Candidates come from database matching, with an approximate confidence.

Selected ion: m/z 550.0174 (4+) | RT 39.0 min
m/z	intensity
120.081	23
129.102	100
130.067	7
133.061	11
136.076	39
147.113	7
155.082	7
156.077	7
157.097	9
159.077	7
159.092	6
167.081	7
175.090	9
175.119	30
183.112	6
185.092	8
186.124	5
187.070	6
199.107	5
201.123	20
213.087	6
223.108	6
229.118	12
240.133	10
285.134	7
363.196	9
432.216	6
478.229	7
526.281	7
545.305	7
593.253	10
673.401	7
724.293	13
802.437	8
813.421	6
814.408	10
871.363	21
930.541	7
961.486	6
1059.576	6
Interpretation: GVMADPSTSEYEKEKLQER
P(correct): 90%
Modified residues: none
Elemental formula: C92H149N25O35S
Measured neutral mass: 2196.040 Da
Fragment annotation:
129.10  a(2)
136.08  imm. Y
157.10  b(2)
159.08  int(AD-CO)
167.08  int(PS-H2O)
175.12  y(1)
185.09  int(PS)
187.07  int(AD)
213.09  int(DP)
432.22  y(3)
545.31  y(4)
673.40  y(5)
802.44  y(6)
930.54  y(7)
1059.58  y(8)
Likely interfering peptide: VEFMDDTSR (2+), giving b(2) 229.12, y(3) 363.20, y(5) 593.25, y(6) 724.29, y(7) 871.36

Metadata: The proteins underwent trypsin digestion. The instrument was Q Exactive HF.